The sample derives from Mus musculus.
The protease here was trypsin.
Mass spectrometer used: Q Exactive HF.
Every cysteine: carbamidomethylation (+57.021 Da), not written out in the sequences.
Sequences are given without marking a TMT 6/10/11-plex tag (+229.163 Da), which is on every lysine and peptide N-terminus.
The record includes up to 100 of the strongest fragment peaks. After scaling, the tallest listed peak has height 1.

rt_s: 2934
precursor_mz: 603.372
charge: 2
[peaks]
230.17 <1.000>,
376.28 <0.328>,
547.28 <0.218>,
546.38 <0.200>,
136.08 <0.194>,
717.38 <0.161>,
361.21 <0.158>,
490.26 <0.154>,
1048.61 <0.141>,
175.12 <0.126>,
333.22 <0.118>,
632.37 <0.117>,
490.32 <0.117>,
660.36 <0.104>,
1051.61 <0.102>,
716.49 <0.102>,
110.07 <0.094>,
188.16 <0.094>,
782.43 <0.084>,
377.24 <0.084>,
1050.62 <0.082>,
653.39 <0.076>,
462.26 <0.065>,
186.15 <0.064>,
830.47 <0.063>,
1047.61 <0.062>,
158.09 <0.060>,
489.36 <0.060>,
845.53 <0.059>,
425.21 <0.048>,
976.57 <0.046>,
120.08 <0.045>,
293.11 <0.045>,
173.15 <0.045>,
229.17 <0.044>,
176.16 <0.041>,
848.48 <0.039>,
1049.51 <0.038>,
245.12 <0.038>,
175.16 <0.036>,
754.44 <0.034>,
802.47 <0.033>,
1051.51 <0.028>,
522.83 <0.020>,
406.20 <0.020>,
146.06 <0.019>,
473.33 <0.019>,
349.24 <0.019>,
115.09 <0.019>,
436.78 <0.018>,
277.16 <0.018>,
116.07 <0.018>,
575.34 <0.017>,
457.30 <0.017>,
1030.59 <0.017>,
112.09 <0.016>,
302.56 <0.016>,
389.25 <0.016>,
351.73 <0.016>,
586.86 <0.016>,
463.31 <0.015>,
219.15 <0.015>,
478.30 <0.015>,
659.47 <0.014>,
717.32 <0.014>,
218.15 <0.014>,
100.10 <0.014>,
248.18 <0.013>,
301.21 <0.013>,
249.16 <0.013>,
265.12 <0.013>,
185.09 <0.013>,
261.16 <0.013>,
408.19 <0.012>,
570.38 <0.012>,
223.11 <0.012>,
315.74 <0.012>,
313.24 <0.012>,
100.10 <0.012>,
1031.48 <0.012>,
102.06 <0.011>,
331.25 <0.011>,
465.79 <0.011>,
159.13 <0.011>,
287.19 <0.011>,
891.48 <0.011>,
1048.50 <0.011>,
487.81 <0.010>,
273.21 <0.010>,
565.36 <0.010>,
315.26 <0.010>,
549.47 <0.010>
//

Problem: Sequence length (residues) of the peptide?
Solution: Residue count: 7.

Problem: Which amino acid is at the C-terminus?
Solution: Lysine (K).

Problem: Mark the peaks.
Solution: tag ion = 230.17 | y1 = 376.28 | b3 = 547.28 | y3 = 546.38 | b5 = 717.38 | b1 = 361.21 | b2 = 490.26 | a1 = 333.22 | a4 = 632.37 | b4 = 660.36 | y5 = 716.49 | a2 = 462.26 | b6 = 830.47 | y2 = 489.36 | y6 = 845.53 | a6 = 802.47 | y4 = 659.47 | immonium E = 102.06

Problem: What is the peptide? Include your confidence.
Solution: MEGIGLK
Probability: 0.99